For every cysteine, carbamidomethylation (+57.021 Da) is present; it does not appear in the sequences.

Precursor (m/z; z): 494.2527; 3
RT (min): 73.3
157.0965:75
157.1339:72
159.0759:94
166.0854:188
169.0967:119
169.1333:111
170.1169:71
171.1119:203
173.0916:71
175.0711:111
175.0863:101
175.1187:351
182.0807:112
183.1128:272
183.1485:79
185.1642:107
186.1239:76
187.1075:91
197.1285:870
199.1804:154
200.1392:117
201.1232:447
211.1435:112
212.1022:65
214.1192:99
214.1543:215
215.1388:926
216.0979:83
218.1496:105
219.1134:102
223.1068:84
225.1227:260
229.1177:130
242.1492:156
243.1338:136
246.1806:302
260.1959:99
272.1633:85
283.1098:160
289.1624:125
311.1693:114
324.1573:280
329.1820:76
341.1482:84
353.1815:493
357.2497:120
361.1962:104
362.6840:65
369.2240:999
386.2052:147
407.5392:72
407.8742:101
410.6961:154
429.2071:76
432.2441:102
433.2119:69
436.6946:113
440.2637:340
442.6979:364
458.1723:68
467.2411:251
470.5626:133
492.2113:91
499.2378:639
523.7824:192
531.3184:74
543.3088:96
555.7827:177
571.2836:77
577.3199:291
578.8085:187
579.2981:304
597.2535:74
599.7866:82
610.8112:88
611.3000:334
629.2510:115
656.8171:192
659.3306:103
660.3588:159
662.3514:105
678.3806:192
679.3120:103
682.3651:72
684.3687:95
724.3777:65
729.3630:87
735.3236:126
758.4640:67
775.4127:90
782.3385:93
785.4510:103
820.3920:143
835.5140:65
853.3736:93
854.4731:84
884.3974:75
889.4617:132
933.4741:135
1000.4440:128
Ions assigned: 175.1187 is y1, 369.2240 is y3, 440.2637 is y4, 577.3199 is y5, 289.1624 is y5^2+, 362.6840 is y6^2+, 884.3974 is y7, 442.6979 is y7^2+, 499.2378 is y8^2+, 555.7827 is y9^2+, 243.1338 is b2, 660.3588 is y6-64, 820.3920 is y7-64, 410.6961 is y7-64^2+, 933.4741 is y8-64, 523.7824 is y9-64^2+, 611.3000 is y10-17^2+, 225.1227 is b2-18, 353.1815 is b3-18, 467.2411 is b4-17, 215.1388 is a2
Candidate: EIQILCM[Oxidation]HAPPR
Confidence in the match: almost certain, 99%
Close rivals: n/a
Modified residues: oxidation on M7; Calculated monoisotopic mass: 1479.7326 Da; Intensity explained: 39%; Protein: Uncharacterized protein aq_1791 (aq_1791, O67660); Protein positions: 33-44; Taxon: Aquifex aeolicus; Measured neutral mass: 1479.736 Da; Order not fixed by the main ion series: E1-I2

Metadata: The sample under study is from Aquifex aeolicus. Recorded for this sample: strain: VF5; material: cells; medium: SME mineral medium with thiosulfate under H2/CO2; time: late exponential phase; extract: total protein extract (5% SDS), S-Trap digestion. The proteins underwent trypsin digestion. Mass spectrometer Q Exactive, fragmentation HCD.